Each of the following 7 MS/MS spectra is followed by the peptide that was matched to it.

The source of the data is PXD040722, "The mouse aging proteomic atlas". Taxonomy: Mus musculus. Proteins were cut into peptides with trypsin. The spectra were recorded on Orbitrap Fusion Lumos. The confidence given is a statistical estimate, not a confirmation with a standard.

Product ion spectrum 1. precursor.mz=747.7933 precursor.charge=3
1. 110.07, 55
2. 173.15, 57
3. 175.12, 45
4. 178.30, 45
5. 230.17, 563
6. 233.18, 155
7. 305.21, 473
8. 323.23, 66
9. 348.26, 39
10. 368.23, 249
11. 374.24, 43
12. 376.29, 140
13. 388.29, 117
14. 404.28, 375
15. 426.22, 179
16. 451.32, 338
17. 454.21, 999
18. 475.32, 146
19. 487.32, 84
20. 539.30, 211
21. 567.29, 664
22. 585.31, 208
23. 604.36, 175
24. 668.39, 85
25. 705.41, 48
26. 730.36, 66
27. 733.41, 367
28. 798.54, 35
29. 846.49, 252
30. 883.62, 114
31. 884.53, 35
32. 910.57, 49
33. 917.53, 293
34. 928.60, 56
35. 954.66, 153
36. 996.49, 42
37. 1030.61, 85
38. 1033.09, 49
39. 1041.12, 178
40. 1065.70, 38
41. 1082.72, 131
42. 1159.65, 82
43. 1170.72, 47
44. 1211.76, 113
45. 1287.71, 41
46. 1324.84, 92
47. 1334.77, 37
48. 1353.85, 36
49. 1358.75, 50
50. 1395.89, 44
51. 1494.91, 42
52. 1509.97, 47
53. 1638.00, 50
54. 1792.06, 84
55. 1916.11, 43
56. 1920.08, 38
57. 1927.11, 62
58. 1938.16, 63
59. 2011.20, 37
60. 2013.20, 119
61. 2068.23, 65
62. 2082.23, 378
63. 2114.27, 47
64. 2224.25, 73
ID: (+304.21)-VAEELALEQAK(+304.21)K(+304.21) (almost certain)
PTMs: a TMTpro tag on the N-terminus, a TMTpro tag on K11 and a TMTpro tag on K12
Molecular formula: C82[13C]21H176N18[15N]6O29
Calculated mass: 2240.3562 Da
Taxon: Mus musculus
Observed mass: 2240.358 Da
Labelled peaks:
1. 110.07, 55 (unassigned)
2. 173.15, 57 (unassigned)
3. 175.12, 45 (unassigned)
4. 178.30, 45 (unassigned)
5. 230.17, 563 (unassigned)
6. 233.18, 155 (unassigned)
7. 305.21, 473 (cleaved tag)
8. 323.23, 66 (unassigned)
9. 348.26, 39 (unassigned)
10. 368.23, 249 (unassigned)
11. 374.24, 43 (unassigned)
12. 376.29, 140 (a(1))
13. 388.29, 117 (unassigned)
14. 404.28, 375 (b(1))
15. 426.22, 179 (unassigned)
16. 451.32, 338 (y(1))
17. 454.21, 999 (unassigned)
18. 475.32, 146 (b(2))
19. 487.32, 84 (unassigned)
20. 539.30, 211 (unassigned)
21. 567.29, 664 (unassigned)
22. 585.31, 208 (unassigned)
23. 604.36, 175 (b(3))
24. 668.39, 85 (unassigned)
25. 705.41, 48 (a(4))
26. 730.36, 66 (unassigned)
27. 733.41, 367 (b(4))
28. 798.54, 35 (unassigned)
29. 846.49, 252 (b(5))
30. 883.62, 114 (y(2))
31. 884.53, 35 (unassigned)
32. 910.57, 49 (unassigned)
33. 917.53, 293 (b(6))
34. 928.60, 56 (unassigned)
35. 954.66, 153 (y(3))
36. 996.49, 42 (unassigned)
37. 1030.61, 85 (b(7))
38. 1033.09, 49 (unassigned)
39. 1041.12, 178 (unassigned)
40. 1065.70, 38 (y(4)-NH3)
41. 1082.72, 131 (y(4))
42. 1159.65, 82 (b(8))
43. 1170.72, 47 (unassigned)
44. 1211.76, 113 (y(5))
45. 1287.71, 41 (b(9))
46. 1324.84, 92 (y(6))
47. 1334.77, 37 (unassigned)
48. 1353.85, 36 (unassigned)
49. 1358.75, 50 (b(10))
50. 1395.89, 44 (y(7))
51. 1494.91, 42 (unassigned)
52. 1509.97, 47 (unassigned)
53. 1638.00, 50 (y(9))
54. 1792.06, 84 (unassigned)
55. 1916.11, 43 (unassigned)
56. 1920.08, 38 (unassigned)
57. 1927.11, 62 (unassigned)
58. 1938.16, 63 (unassigned)
59. 2011.20, 37 (unassigned)
60. 2013.20, 119 (unassigned)
61. 2068.23, 65 (unassigned)
62. 2082.23, 378 (unassigned)
63. 2114.27, 47 (unassigned)
64. 2224.25, 73 (unassigned)

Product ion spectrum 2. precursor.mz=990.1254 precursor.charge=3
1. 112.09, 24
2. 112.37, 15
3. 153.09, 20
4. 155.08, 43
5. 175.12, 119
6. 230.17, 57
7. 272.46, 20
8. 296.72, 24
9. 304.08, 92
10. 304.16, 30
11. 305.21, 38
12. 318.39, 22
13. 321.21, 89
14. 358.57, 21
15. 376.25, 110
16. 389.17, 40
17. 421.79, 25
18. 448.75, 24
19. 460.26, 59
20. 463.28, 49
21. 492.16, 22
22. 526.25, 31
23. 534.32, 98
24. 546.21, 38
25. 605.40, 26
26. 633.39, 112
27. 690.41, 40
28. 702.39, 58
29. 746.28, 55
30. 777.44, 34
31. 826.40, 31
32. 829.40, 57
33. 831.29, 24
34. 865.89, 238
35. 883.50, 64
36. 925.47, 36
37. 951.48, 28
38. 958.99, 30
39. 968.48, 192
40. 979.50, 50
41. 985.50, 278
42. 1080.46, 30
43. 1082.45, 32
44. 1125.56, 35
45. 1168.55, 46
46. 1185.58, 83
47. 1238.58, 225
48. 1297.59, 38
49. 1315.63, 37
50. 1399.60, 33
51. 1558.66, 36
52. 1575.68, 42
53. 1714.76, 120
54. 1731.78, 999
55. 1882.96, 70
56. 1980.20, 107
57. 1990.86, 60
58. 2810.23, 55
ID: [+304.2071]-ASAVGSSDSGDPGC[+45.9877]LEAEPGELERER (highly likely)
Observed mass: 2967.354 Da
Labelled peaks:
1. 112.09, 24 (R-NH3 immonium)
2. 112.37, 15 (unassigned)
3. 153.09, 20 (unassigned)
4. 155.08, 43 (internal PG)
5. 175.12, 119 (y(1))
6. 230.17, 57 (unassigned)
7. 272.46, 20 (unassigned)
8. 296.72, 24 (unassigned)
9. 304.08, 92 (internal PGC[+45.9877])
10. 304.16, 30 (y(2))
11. 305.21, 38 (cleaved tag)
12. 318.39, 22 (unassigned)
13. 321.21, 89 (unassigned)
14. 358.57, 21 (unassigned)
15. 376.25, 110 (b(1))
16. 389.17, 40 (unassigned)
17. 421.79, 25 (unassigned)
18. 448.75, 24 (unassigned)
19. 460.26, 59 (y(3))
20. 463.28, 49 (b(2))
21. 492.16, 22 (unassigned)
22. 526.25, 31 (internal PGELE)
23. 534.32, 98 (b(3))
24. 546.21, 38 (internal PGC[+45.9877]LE)
25. 605.40, 26 (a(4))
26. 633.39, 112 (b(4))
27. 690.41, 40 (b(5))
28. 702.39, 58 (y(5))
29. 746.28, 55 (unassigned)
30. 777.44, 34 (b(6))
31. 826.40, 31 (unassigned)
32. 829.40, 57 (unassigned)
33. 831.29, 24 (unassigned)
34. 865.89, 238 (y(15)^2)
35. 883.50, 64 (unassigned)
36. 925.47, 36 (unassigned)
37. 951.48, 28 (unassigned)
38. 958.99, 30 (unassigned)
39. 968.48, 192 (y(8)-NH3)
40. 979.50, 50 (b(8))
41. 985.50, 278 (y(8))
42. 1080.46, 30 (unassigned)
43. 1082.45, 32 (unassigned)
44. 1125.56, 35 (unassigned)
45. 1168.55, 46 (y(10)-NH3)
46. 1185.58, 83 (y(10))
47. 1238.58, 225 (b(11))
48. 1297.59, 38 (y(11)-NH3)
49. 1315.63, 37 (unassigned)
50. 1399.60, 33 (unassigned)
51. 1558.66, 36 (unassigned)
52. 1575.68, 42 (unassigned)
53. 1714.76, 120 (unassigned)
54. 1731.78, 999 (unassigned)
55. 1882.96, 70 (unassigned)
56. 1980.20, 107 (unassigned)
57. 1990.86, 60 (unassigned)
58. 2810.23, 55 (unassigned)

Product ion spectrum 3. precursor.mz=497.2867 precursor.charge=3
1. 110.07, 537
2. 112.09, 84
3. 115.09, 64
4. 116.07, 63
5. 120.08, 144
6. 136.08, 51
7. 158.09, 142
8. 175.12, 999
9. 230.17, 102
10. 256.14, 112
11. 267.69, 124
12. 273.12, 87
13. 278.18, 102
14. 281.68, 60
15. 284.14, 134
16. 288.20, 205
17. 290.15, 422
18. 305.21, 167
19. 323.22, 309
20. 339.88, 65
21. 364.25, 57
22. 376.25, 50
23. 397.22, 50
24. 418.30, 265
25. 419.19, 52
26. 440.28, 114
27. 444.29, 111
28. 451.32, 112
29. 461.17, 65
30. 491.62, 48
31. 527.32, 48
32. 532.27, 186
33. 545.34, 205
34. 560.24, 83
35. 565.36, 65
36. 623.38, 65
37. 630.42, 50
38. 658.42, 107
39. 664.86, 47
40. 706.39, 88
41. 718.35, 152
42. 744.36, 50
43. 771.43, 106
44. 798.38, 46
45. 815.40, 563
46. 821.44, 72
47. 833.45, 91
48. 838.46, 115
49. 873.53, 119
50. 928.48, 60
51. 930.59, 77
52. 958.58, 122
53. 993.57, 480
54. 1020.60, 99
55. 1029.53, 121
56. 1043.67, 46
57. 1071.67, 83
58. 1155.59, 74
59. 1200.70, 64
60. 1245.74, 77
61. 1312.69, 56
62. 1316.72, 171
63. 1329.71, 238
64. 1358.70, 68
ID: (+304.21)-RTIPWLEDR (almost certain)
PTMs: a TMTpro tag on the N-terminus
Molecular formula: C61[13C]7H109N17[15N]2O18
Calculated mass: 1488.8374 Da
Taxon: Mus musculus
Observed mass: 1488.838 Da
Labelled peaks:
1. 110.07, 537 (unassigned)
2. 112.09, 84 (R-NH3 immonium)
3. 115.09, 64 (unassigned)
4. 116.07, 63 (unassigned)
5. 120.08, 144 (unassigned)
6. 136.08, 51 (unassigned)
7. 158.09, 142 (y(1)-NH3)
8. 175.12, 999 (y(1))
9. 230.17, 102 (unassigned)
10. 256.14, 112 (unassigned)
11. 267.69, 124 (unassigned)
12. 273.12, 87 (y(2)-NH3)
13. 278.18, 102 (unassigned)
14. 281.68, 60 (b(2)^2)
15. 284.14, 134 (unassigned)
16. 288.20, 205 (unassigned)
17. 290.15, 422 (y(2))
18. 305.21, 167 (cleaved tag)
19. 323.22, 309 (unassigned)
20. 339.88, 65 (unassigned)
21. 364.25, 57 (unassigned)
22. 376.25, 50 (unassigned)
23. 397.22, 50 (internal IPW)
24. 418.30, 265 (unassigned)
25. 419.19, 52 (y(3))
26. 440.28, 114 (unassigned)
27. 444.29, 111 (unassigned)
28. 451.32, 112 (unassigned)
29. 461.17, 65 (unassigned)
30. 491.62, 48 (precursor-NH3^3)
31. 527.32, 48 (b(6)-H2O^2)
32. 532.27, 186 (y(4))
33. 545.34, 205 (b(2)-NH3)
34. 560.24, 83 (unassigned)
35. 565.36, 65 (unassigned)
36. 623.38, 65 (unassigned)
37. 630.42, 50 (unassigned)
38. 658.42, 107 (b(3)-NH3)
39. 664.86, 47 (unassigned)
40. 706.39, 88 (unassigned)
41. 718.35, 152 (y(5))
42. 744.36, 50 (unassigned)
43. 771.43, 106 (unassigned)
44. 798.38, 46 (y(6)-NH3)
45. 815.40, 563 (y(6))
46. 821.44, 72 (unassigned)
47. 833.45, 91 (unassigned)
48. 838.46, 115 (unassigned)
49. 873.53, 119 (unassigned)
50. 928.48, 60 (y(7))
51. 930.59, 77 (a(5))
52. 958.58, 122 (b(5))
53. 993.57, 480 (unassigned)
54. 1020.60, 99 (unassigned)
55. 1029.53, 121 (y(8))
56. 1043.67, 46 (a(6))
57. 1071.67, 83 (b(6))
58. 1155.59, 74 (unassigned)
59. 1200.70, 64 (b(7))
60. 1245.74, 77 (unassigned)
61. 1312.69, 56 (unassigned)
62. 1316.72, 171 (unassigned)
63. 1329.71, 238 (unassigned)
64. 1358.70, 68 (unassigned)

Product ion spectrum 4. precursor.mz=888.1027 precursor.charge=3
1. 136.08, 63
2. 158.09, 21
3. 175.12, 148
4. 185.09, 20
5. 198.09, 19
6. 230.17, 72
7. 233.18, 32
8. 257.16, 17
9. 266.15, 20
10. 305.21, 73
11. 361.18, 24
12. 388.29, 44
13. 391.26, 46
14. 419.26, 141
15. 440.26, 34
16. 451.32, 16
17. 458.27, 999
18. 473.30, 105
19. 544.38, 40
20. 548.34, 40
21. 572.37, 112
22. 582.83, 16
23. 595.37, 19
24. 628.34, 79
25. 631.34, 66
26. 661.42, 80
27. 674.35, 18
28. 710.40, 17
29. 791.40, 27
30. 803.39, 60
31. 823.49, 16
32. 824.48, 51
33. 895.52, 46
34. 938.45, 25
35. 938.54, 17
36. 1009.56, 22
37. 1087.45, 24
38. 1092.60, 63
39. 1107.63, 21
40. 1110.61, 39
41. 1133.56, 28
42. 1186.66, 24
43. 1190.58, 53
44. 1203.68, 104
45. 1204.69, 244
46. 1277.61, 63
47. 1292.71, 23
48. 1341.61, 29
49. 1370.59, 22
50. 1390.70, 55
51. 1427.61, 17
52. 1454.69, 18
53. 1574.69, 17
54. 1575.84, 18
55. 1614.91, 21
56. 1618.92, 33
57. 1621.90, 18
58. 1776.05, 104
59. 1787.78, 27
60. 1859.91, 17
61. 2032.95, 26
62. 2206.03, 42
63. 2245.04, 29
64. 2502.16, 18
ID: [+304.2071]-NPDGDK[+304.2071]GPWC[+45.9877]YTTDPSVR (highly likely)
Taxon: Mus musculus
Observed mass: 2661.286 Da
Labelled peaks:
1. 136.08, 63 (Y immonium)
2. 158.09, 21 (y(1)-NH3)
3. 175.12, 148 (y(1))
4. 185.09, 20 (internal PS)
5. 198.09, 19 (unassigned)
6. 230.17, 72 (unassigned)
7. 233.18, 32 (unassigned)
8. 257.16, 17 (y(2)-NH3)
9. 266.15, 20 (unassigned)
10. 305.21, 73 (cleaved tag)
11. 361.18, 24 (unassigned)
12. 388.29, 44 (unassigned)
13. 391.26, 46 (a(1))
14. 419.26, 141 (b(1))
15. 440.26, 34 (y(4)-H2O)
16. 451.32, 16 (unassigned)
17. 458.27, 999 (y(4))
18. 473.30, 105 (unassigned)
19. 544.38, 40 (unassigned)
20. 548.34, 40 (internal DK[+304.2071])
21. 572.37, 112 (unassigned)
22. 582.83, 16 (unassigned)
23. 595.37, 19 (unassigned)
24. 628.34, 79 (unassigned)
25. 631.34, 66 (b(3))
26. 661.42, 80 (unassigned)
27. 674.35, 18 (y(6))
28. 710.40, 17 (unassigned)
29. 791.40, 27 (unassigned)
30. 803.39, 60 (b(5))
31. 823.49, 16 (unassigned)
32. 824.48, 51 (unassigned)
33. 895.52, 46 (unassigned)
34. 938.45, 25 (y(8))
35. 938.54, 17 (unassigned)
36. 1009.56, 22 (unassigned)
37. 1087.45, 24 (y(9))
38. 1092.60, 63 (unassigned)
39. 1107.63, 21 (unassigned)
40. 1110.61, 39 (unassigned)
41. 1133.56, 28 (unassigned)
42. 1186.66, 24 (unassigned)
43. 1190.58, 53 (unassigned)
44. 1203.68, 104 (unassigned)
45. 1204.69, 244 (unassigned)
46. 1277.61, 63 (unassigned)
47. 1292.71, 23 (b(7))
48. 1341.61, 29 (unassigned)
49. 1370.59, 22 (y(11))
50. 1390.70, 55 (unassigned)
51. 1427.61, 17 (y(12))
52. 1454.69, 18 (unassigned)
53. 1574.69, 17 (unassigned)
54. 1575.84, 18 (b(9))
55. 1614.91, 21 (unassigned)
56. 1618.92, 33 (unassigned)
57. 1621.90, 18 (unassigned)
58. 1776.05, 104 (unassigned)
59. 1787.78, 27 (unassigned)
60. 1859.91, 17 (y(13))
61. 2032.95, 26 (unassigned)
62. 2206.03, 42 (unassigned)
63. 2245.04, 29 (unassigned)
64. 2502.16, 18 (unassigned)

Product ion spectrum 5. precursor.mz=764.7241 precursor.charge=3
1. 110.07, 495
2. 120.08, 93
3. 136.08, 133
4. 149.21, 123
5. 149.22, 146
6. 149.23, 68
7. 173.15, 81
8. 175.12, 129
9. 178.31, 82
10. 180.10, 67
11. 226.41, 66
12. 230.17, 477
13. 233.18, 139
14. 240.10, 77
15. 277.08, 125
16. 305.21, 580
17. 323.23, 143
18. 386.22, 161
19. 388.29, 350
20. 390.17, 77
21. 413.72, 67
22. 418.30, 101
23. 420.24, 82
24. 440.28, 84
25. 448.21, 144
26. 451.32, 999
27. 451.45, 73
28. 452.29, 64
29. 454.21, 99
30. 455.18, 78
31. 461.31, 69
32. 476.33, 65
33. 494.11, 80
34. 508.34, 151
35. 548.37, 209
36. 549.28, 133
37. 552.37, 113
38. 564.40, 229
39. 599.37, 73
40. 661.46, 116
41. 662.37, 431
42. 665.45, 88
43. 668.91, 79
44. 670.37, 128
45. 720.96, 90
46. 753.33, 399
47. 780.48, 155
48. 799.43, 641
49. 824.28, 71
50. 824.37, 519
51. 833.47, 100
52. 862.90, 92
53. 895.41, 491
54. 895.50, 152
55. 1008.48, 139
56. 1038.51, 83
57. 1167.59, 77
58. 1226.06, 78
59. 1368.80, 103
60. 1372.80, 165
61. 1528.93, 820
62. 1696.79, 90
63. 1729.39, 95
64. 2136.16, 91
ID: [+304.2071]-C[+45.9877]GNQAAIM[+15.9949]ELDDTLK[+304.2071] (highly likely)
Observed mass: 2291.150 Da
Labelled peaks:
1. 110.07, 495 (unassigned)
2. 120.08, 93 (unassigned)
3. 136.08, 133 (unassigned)
4. 149.21, 123 (unassigned)
5. 149.22, 146 (unassigned)
6. 149.23, 68 (unassigned)
7. 173.15, 81 (unassigned)
8. 175.12, 129 (unassigned)
9. 178.31, 82 (unassigned)
10. 180.10, 67 (unassigned)
11. 226.41, 66 (unassigned)
12. 230.17, 477 (unassigned)
13. 233.18, 139 (unassigned)
14. 240.10, 77 (unassigned)
15. 277.08, 125 (unassigned)
16. 305.21, 580 (cleaved tag)
17. 323.23, 143 (unassigned)
18. 386.22, 161 (unassigned)
19. 388.29, 350 (unassigned)
20. 390.17, 77 (internal IM[+15.9949]E)
21. 413.72, 67 (unassigned)
22. 418.30, 101 (unassigned)
23. 420.24, 82 (unassigned)
24. 440.28, 84 (unassigned)
25. 448.21, 144 (unassigned)
26. 451.32, 999 (y(1))
27. 451.45, 73 (unassigned)
28. 452.29, 64 (unassigned)
29. 454.21, 99 (b(1))
30. 455.18, 78 (unassigned)
31. 461.31, 69 (unassigned)
32. 476.33, 65 (unassigned)
33. 494.11, 80 (unassigned)
34. 508.34, 151 (unassigned)
35. 548.37, 209 (unassigned)
36. 549.28, 133 (unassigned)
37. 552.37, 113 (unassigned)
38. 564.40, 229 (y(2))
39. 599.37, 73 (unassigned)
40. 661.46, 116 (unassigned)
41. 662.37, 431 (unassigned)
42. 665.45, 88 (y(3))
43. 668.91, 79 (unassigned)
44. 670.37, 128 (unassigned)
45. 720.96, 90 (unassigned)
46. 753.33, 399 (b(4))
47. 780.48, 155 (y(4))
48. 799.43, 641 (unassigned)
49. 824.28, 71 (unassigned)
50. 824.37, 519 (b(5))
51. 833.47, 100 (unassigned)
52. 862.90, 92 (unassigned)
53. 895.41, 491 (b(6))
54. 895.50, 152 (y(5))
55. 1008.48, 139 (b(7))
56. 1038.51, 83 (unassigned)
57. 1167.59, 77 (unassigned)
58. 1226.06, 78 (unassigned)
59. 1368.80, 103 (unassigned)
60. 1372.80, 165 (unassigned)
61. 1528.93, 820 (unassigned)
62. 1696.79, 90 (unassigned)
63. 1729.39, 95 (unassigned)
64. 2136.16, 91 (unassigned)

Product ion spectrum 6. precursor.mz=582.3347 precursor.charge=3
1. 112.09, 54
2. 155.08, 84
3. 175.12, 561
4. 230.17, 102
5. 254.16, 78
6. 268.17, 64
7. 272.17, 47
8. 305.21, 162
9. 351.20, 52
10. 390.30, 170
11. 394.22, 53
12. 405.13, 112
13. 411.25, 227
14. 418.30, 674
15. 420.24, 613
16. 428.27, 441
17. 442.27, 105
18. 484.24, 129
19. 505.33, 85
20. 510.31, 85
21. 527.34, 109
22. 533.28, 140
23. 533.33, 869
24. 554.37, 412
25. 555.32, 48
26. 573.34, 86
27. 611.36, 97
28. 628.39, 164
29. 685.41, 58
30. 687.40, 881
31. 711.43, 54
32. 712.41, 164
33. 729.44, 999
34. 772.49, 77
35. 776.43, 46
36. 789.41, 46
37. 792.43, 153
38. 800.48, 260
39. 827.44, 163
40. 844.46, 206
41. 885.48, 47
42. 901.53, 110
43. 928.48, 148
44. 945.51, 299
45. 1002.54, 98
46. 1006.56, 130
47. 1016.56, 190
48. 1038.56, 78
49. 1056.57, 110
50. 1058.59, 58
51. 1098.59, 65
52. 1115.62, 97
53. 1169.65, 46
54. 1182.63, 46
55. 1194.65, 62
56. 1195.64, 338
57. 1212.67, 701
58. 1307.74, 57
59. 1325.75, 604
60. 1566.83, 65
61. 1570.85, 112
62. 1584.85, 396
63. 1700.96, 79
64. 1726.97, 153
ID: (+304.21)-DIPGLTDTTVPRR (almost certain)
PTMs: a TMTpro tag on the N-terminus
Molecular formula: C69[13C]7H130N20[15N]2O24
Calculated mass: 1743.9804 Da
Taxon: Mus musculus
Observed mass: 1743.982 Da
Labelled peaks:
1. 112.09, 54 (R-NH3 immonium)
2. 155.08, 84 (internal PG)
3. 175.12, 561 (y(1))
4. 230.17, 102 (unassigned)
5. 254.16, 78 (internal PR)
6. 268.17, 64 (internal IPG)
7. 272.17, 47 (unassigned)
8. 305.21, 162 (cleaved tag)
9. 351.20, 52 (unassigned)
10. 390.30, 170 (unassigned)
11. 394.22, 53 (unassigned)
12. 405.13, 112 (unassigned)
13. 411.25, 227 (y(3)-NH3)
14. 418.30, 674 (unassigned)
15. 420.24, 613 (b(1))
16. 428.27, 441 (y(3))
17. 442.27, 105 (unassigned)
18. 484.24, 129 (internal PGLTD)
19. 505.33, 85 (a(2))
20. 510.31, 85 (y(4)-NH3)
21. 527.34, 109 (y(4))
22. 533.28, 140 (unassigned)
23. 533.33, 869 (b(2))
24. 554.37, 412 (unassigned)
25. 555.32, 48 (unassigned)
26. 573.34, 86 (unassigned)
27. 611.36, 97 (y(5)-NH3)
28. 628.39, 164 (y(5))
29. 685.41, 58 (unassigned)
30. 687.40, 881 (b(4))
31. 711.43, 54 (y(6)-H2O)
32. 712.41, 164 (y(6)-NH3)
33. 729.44, 999 (y(6))
34. 772.49, 77 (a(5))
35. 776.43, 46 (unassigned)
36. 789.41, 46 (unassigned)
37. 792.43, 153 (unassigned)
38. 800.48, 260 (b(5))
39. 827.44, 163 (y(7)-NH3)
40. 844.46, 206 (y(7))
41. 885.48, 47 (unassigned)
42. 901.53, 110 (b(6))
43. 928.48, 148 (y(8)-NH3)
44. 945.51, 299 (y(8))
45. 1002.54, 98 (unassigned)
46. 1006.56, 130 (unassigned)
47. 1016.56, 190 (b(7))
48. 1038.56, 78 (unassigned)
49. 1056.57, 110 (unassigned)
50. 1058.59, 58 (y(9))
51. 1098.59, 65 (y(10)-NH3)
52. 1115.62, 97 (y(10))
53. 1169.65, 46 (unassigned)
54. 1182.63, 46 (unassigned)
55. 1194.65, 62 (y(11)-H2O)
56. 1195.64, 338 (y(11)-NH3)
57. 1212.67, 701 (y(11))
58. 1307.74, 57 (y(12)-H2O)
59. 1325.75, 604 (y(12))
60. 1566.83, 65 (unassigned)
61. 1570.85, 112 (unassigned)
62. 1584.85, 396 (unassigned)
63. 1700.96, 79 (unassigned)
64. 1726.97, 153 (unassigned)

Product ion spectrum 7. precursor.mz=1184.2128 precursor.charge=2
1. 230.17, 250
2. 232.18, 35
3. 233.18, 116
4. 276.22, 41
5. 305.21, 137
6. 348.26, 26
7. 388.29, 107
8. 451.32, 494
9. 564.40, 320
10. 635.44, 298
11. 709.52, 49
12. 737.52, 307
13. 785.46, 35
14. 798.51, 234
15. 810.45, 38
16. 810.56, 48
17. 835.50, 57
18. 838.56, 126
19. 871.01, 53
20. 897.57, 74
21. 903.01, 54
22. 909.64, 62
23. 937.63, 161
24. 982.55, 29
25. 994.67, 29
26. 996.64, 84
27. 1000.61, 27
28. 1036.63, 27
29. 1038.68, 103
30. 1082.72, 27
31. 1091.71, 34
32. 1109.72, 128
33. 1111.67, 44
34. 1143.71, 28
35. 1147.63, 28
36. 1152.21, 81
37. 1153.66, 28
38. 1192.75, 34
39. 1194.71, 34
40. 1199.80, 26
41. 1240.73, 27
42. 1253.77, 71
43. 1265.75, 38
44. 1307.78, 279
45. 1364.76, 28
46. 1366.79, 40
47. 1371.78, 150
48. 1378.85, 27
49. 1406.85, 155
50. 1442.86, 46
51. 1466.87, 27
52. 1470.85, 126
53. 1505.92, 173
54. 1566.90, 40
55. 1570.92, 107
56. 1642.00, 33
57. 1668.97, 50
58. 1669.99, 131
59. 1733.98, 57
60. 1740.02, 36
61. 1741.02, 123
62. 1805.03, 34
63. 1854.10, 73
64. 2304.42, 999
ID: (+304.21)-K(+304.21)TVTAM(+15.99)DVVYALK(+304.21) (almost certain)
PTMs: a TMTpro tag on the N-terminus, a TMTpro tag on K1, oxidation on M6 and a TMTpro tag on K13
Molecular formula: C89[13C]21H186N18[15N]6O29S
Calculated mass: 2366.4065 Da
Observed mass: 2366.411 Da
Labelled peaks:
1. 230.17, 250 (unassigned)
2. 232.18, 35 (unassigned)
3. 233.18, 116 (unassigned)
4. 276.22, 41 (unassigned)
5. 305.21, 137 (cleaved tag)
6. 348.26, 26 (unassigned)
7. 388.29, 107 (unassigned)
8. 451.32, 494 (y(1))
9. 564.40, 320 (y(2))
10. 635.44, 298 (y(3))
11. 709.52, 49 (a(1))
12. 737.52, 307 (b(1))
13. 785.46, 35 (b(9)^2)
14. 798.51, 234 (y(4))
15. 810.45, 38 (unassigned)
16. 810.56, 48 (a(2))
17. 835.50, 57 (unassigned)
18. 838.56, 126 (b(2))
19. 871.01, 53 (unassigned)
20. 897.57, 74 (y(5))
21. 903.01, 54 (unassigned)
22. 909.64, 62 (a(3))
23. 937.63, 161 (b(3))
24. 982.55, 29 (unassigned)
25. 994.67, 29 (unassigned)
26. 996.64, 84 (y(6))
27. 1000.61, 27 (unassigned)
28. 1036.63, 27 (unassigned)
29. 1038.68, 103 (b(4))
30. 1082.72, 27 (unassigned)
31. 1091.71, 34 (b(5)-H2O)
32. 1109.72, 128 (b(5))
33. 1111.67, 44 (y(7))
34. 1143.71, 28 (unassigned)
35. 1147.63, 28 (unassigned)
36. 1152.21, 81 (precursor-CH4SO^2)
37. 1153.66, 28 (unassigned)
38. 1192.75, 34 (b(6)-CH4SO)
39. 1194.71, 34 (unassigned)
40. 1199.80, 26 (unassigned)
41. 1240.73, 27 (unassigned)
42. 1253.77, 71 (unassigned)
43. 1265.75, 38 (y(9)-CH4SO)
44. 1307.78, 279 (b(7)-CH4SO)
45. 1364.76, 28 (unassigned)
46. 1366.79, 40 (y(10)-CH4SO)
47. 1371.78, 150 (b(7))
48. 1378.85, 27 (unassigned)
49. 1406.85, 155 (b(8)-CH4SO)
50. 1442.86, 46 (a(8))
51. 1466.87, 27 (unassigned)
52. 1470.85, 126 (b(8))
53. 1505.92, 173 (b(9)-CH4SO)
54. 1566.90, 40 (y(12)-CH4SO)
55. 1570.92, 107 (unassigned)
56. 1642.00, 33 (unassigned)
57. 1668.97, 50 (b(10)-CH4SO)
58. 1669.99, 131 (unassigned)
59. 1733.98, 57 (unassigned)
60. 1740.02, 36 (b(11)-CH4SO)
61. 1741.02, 123 (unassigned)
62. 1805.03, 34 (unassigned)
63. 1854.10, 73 (unassigned)
64. 2304.42, 999 (unassigned)